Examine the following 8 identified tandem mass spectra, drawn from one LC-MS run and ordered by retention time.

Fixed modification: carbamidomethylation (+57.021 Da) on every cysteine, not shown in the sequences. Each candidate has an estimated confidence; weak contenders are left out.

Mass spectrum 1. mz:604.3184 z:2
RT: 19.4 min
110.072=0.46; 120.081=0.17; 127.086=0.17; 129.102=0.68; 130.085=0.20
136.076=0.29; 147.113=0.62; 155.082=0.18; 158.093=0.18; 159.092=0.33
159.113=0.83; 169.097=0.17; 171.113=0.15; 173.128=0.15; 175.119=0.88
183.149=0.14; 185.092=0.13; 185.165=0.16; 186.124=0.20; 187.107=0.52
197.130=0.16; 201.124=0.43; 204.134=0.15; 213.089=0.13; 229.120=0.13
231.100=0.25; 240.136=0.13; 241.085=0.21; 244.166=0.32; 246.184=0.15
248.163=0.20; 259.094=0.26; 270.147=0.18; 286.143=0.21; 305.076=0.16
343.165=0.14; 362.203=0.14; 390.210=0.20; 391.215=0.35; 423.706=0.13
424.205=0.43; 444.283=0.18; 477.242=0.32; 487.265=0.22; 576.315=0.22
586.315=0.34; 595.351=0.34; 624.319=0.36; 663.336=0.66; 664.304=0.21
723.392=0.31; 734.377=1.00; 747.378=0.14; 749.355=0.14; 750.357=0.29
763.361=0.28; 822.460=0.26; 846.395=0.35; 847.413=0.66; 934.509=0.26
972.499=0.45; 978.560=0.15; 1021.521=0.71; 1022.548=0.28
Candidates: {"SVSSLASVSSQR": "almost certain"}
Bonds covered: 8 of 11
Residues whose order the peaks leave open: S1-V2, S4-L5, S10-Q11
Peaks accounted for: 175.12 [y1]; 390.21 [y3]; 477.24 [y4]; 576.32 [y5]; 663.34 [y6]; 734.38 [y7]; 934.51 [y9]; 1021.52 [y10]; 187.11 [b2]; 158.09 [y1-NH3]; 169.10 [b2-H2O]; 343.17 [b4-H2O]; 159.11 [a2]

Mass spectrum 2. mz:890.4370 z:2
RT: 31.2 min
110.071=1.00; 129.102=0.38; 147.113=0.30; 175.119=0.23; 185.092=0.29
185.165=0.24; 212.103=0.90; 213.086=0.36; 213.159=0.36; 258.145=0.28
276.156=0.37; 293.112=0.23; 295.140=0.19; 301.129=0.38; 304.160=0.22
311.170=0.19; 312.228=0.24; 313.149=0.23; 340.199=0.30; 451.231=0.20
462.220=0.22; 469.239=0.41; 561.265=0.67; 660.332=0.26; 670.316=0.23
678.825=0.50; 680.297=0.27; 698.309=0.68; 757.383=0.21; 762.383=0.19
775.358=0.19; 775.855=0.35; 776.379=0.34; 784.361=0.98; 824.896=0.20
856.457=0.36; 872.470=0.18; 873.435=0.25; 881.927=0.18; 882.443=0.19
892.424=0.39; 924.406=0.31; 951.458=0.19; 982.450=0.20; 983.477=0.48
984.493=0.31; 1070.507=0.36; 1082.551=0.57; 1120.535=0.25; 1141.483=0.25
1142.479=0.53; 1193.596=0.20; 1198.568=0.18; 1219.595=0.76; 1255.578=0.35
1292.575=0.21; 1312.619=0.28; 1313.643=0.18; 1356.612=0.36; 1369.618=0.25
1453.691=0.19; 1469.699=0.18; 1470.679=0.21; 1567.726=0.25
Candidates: {"GGDPNKEPEPVVHYEI": "highly likely"}
Bonds covered: 5 of 15
Residues whose order the peaks leave open: G1-E7, P8-E9, P10-V11, Y14-I16
Peaks accounted for: 561.27 [y4]; 660.33 [y5]; 856.46 [y7]; 1082.55 [y9]; 698.31 [b7]; 924.41 [b9]; 1120.54 [b11]; 1219.60 [b12]; 678.83 [b13++]; 1193.60 [y10-H2O]; 680.30 [b7-H2O]; 670.32 [b13-NH3++]; 881.93 [prec-NH3++]; 340.20 [int PNK]; 469.24 [int PNKE]; 110.07 [immonium H]

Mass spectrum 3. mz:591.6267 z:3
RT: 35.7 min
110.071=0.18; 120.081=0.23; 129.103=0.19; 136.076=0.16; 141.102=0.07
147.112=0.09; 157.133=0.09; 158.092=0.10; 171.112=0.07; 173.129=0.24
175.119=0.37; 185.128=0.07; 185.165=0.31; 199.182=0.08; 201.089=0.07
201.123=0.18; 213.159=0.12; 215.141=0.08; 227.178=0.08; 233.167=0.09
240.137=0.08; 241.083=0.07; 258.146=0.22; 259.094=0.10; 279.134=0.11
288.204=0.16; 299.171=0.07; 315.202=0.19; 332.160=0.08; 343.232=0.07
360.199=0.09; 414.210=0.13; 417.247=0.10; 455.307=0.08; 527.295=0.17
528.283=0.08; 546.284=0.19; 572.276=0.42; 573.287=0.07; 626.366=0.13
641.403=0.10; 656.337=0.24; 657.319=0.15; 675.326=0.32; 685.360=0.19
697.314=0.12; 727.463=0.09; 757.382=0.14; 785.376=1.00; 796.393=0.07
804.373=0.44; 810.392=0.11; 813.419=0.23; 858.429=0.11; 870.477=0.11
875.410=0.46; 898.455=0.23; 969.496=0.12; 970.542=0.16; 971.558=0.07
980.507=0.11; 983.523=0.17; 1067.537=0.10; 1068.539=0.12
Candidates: {"RQELEELAEEEELR": "almost certain"}
Bonds covered: 11 of 13
Residues whose order the peaks leave open: R1-E3
Peaks accounted for: 175.12 [y1]; 288.20 [y2]; 417.25 [y3]; 546.28 [y4]; 675.33 [y5]; 804.37 [y6]; 875.41 [y7]; 414.21 [b3]; 527.30 [b4]; 656.34 [b5]; 785.38 [b6]; 898.46 [b7]; 969.50 [b8]; 158.09 [y1-NH3]; 528.28 [y4-H2O]; 657.32 [y5-H2O]; 757.38 [a6]; 157.13 [int LA-CO]; 185.13 [int LA]; 201.09 [int AE]; 241.08 [int EE-H2O]; 259.09 [int EE]
Probable co-eluting peptide: SLGLQLPDGQR (2+, m/z 592.33): 201.12 [b2]; 258.15 [b3]; 360.20 [y3]; 572.28 [y5]; 685.36 [y6]; 813.42 [y7]; 983.52 [y9]

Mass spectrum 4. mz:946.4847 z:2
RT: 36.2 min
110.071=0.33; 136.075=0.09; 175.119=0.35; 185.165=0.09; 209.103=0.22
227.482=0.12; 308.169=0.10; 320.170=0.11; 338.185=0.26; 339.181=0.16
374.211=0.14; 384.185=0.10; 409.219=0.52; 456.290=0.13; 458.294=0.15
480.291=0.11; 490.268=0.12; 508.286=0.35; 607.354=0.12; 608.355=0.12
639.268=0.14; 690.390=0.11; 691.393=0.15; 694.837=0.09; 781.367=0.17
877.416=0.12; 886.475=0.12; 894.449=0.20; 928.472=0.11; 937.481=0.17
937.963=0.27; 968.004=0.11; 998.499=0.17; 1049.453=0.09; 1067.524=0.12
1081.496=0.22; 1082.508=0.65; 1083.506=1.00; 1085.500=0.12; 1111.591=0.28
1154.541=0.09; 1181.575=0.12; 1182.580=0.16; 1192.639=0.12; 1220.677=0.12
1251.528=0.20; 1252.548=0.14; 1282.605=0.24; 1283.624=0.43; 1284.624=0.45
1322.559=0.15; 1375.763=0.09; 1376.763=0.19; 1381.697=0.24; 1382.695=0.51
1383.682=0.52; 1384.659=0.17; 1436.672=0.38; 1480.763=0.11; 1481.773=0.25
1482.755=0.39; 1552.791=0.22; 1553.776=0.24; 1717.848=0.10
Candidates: {"VLSRPNAMELPSMYQR": "highly likely"}
Bonds covered: 5 of 15
Residues whose order the peaks leave open: V1-R4, P5-A7, M8-E9, P11-Q15
Peaks accounted for: 175.12 [y1]; 781.37 [y6]; 894.45 [y7]; 1154.54 [y9]; 1436.67 [y12]; 456.29 [b4]; 998.50 [b9]; 1111.59 [b10]; 1717.85 [b15]; 877.42 [y7-NH3]; 185.17 [a2]; 937.48 [prec-H2O++]; 937.96 [prec-NH3++]; 136.08 [immonium Y]

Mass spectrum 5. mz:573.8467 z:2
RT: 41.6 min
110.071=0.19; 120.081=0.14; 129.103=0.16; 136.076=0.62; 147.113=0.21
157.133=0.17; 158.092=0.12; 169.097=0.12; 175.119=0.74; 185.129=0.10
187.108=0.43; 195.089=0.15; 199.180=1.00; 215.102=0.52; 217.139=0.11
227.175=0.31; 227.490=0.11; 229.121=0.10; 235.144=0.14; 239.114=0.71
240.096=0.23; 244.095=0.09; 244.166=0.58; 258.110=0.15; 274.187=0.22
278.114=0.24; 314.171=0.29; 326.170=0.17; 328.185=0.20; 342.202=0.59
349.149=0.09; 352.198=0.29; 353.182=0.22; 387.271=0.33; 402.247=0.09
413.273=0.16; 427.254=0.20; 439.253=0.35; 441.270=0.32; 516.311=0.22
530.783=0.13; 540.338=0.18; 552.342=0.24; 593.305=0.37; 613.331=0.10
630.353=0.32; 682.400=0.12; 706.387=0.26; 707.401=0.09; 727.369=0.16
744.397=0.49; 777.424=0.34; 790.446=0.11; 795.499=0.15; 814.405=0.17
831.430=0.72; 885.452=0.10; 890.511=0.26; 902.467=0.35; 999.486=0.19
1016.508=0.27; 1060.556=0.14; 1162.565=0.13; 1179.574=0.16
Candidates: {"THLPIDLIPK": "highly likely"}
Bonds covered: 5 of 9
Residues whose order the peaks leave open: T1-H2, P4-L7
Peaks accounted for: 147.11 [y1]; 244.17 [y2]; 795.50 [y7]; 239.11 [b2]; 352.20 [b3]; 790.45 [b7]; 129.10 [y1-H2O]; 110.07 [immonium H]
Probable co-eluting peptide: EQLAIAEFAR (2+, m/z 574.31): 175.12 [y1]; 258.11 [b2]; 593.31 [y5]; 706.39 [y6]; 777.42 [y7]; 890.51 [y8]; 902.47 [b8]

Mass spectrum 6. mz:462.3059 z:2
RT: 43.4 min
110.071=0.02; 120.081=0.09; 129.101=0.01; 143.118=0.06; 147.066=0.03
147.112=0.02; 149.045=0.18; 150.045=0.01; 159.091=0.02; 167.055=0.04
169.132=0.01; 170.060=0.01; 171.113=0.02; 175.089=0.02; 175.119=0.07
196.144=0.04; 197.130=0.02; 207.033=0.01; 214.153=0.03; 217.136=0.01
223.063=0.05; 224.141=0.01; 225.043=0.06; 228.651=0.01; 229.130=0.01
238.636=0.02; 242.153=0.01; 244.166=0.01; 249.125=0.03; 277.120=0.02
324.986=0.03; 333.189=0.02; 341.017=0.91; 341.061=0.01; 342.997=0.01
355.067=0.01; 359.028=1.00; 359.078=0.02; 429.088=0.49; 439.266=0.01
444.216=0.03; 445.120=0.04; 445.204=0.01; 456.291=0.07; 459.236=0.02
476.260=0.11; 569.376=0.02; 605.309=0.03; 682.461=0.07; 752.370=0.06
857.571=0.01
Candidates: {"QILLPALR": "highly likely"}
Bonds covered: 4 of 7
Residues whose order the peaks leave open: Q1-I2, P5-L7
Peaks accounted for: 175.12 [y1]; 456.29 [y4]; 228.65 [y4++]; 569.38 [y5]; 682.46 [y6]; 242.15 [b2]; 439.27 [y4-NH3]; 224.14 [b2-H2O]; 214.15 [a2]

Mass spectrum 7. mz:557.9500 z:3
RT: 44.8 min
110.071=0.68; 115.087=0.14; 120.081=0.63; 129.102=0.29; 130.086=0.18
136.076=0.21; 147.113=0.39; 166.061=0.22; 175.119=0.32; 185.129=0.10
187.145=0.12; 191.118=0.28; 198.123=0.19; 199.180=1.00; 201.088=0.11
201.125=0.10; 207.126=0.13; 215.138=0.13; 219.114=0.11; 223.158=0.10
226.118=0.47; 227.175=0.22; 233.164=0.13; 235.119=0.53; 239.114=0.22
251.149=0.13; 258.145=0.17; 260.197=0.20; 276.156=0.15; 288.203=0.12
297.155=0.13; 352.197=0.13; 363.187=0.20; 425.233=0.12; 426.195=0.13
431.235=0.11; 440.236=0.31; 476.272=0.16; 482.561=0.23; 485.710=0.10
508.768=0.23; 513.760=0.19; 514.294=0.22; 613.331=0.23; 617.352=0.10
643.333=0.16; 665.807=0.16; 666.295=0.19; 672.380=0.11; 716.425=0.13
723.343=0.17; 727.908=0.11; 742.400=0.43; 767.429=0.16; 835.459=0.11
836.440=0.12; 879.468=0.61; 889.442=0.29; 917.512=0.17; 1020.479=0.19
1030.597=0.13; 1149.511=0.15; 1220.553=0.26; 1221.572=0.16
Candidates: {"LLPQAEMFEHLSEK": "almost certain"}
Bonds covered: 9 of 13
Residues whose order the peaks leave open: P3-Q4, A5-E6, F8-E9
Peaks accounted for: 147.11 [y1]; 276.16 [y2]; 363.19 [y3]; 476.27 [y4]; 613.33 [y5]; 889.44 [y7]; 1020.48 [y8]; 1220.55 [y10]; 723.34 [y12++]; 482.56 [y12+++]; 227.18 [b2]; 129.10 [y1-H2O]; 130.09 [y1-NH3]; 258.15 [y2-H2O]; 665.81 [y11-H2O++]; 666.30 [y11-NH3++]; 199.18 [a2]; 297.16 [int PQA]; 426.20 [int PQAE]; 110.07 [immonium H]; 120.08 [immonium F]

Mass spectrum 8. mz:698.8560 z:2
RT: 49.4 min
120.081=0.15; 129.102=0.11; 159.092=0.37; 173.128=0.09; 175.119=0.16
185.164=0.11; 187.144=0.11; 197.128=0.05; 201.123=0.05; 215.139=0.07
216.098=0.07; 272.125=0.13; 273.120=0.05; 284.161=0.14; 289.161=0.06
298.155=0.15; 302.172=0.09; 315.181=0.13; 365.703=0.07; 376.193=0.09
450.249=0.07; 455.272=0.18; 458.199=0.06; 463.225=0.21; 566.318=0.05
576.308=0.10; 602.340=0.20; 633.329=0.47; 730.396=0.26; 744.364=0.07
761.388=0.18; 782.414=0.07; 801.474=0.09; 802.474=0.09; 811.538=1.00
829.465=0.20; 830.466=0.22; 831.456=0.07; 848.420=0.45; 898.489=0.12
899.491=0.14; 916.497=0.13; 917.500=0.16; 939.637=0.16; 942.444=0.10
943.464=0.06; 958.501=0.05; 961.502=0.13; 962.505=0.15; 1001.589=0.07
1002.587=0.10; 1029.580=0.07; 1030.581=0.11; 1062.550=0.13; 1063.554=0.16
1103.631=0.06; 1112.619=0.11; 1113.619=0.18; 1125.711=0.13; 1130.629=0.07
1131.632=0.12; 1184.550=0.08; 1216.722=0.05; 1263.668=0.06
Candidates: {"LVNQCALEFFR": "highly likely"}
Bonds covered: 4 of 10
Residues whose order the peaks leave open: L1-V2, N3-Q4, A6-F10
Peaks accounted for: 175.12 [y1]; 782.41 [y6]; 942.44 [y7]; 1184.55 [y9]; 185.16 [a2]; 120.08 [immonium F]
Probable co-eluting peptide: RGQLFQVSLTLSQGLSSGGR (3+, m/z 697.71): 289.16 [y3]; 376.19 [y4]; 455.27 [b4]; 463.23 [y5]; 576.31 [y6]; 602.34 [b5]; 633.33 [y7]; 730.40 [b6]; 761.39 [y8]; 829.47 [b7]; 848.42 [y9]; 916.50 [b8]; 961.50 [y10]; 1029.58 [b9]; 1062.55 [y11]; 1130.63 [b10]

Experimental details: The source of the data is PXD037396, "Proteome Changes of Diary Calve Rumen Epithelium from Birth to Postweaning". Derived from Bos taurus. Experimental condition: strain: Holstein; material: rumen epithelium. The proteins underwent trypsin digestion. The instrument in this experiment was Q Exactive HF; ions were fragmented by HCD.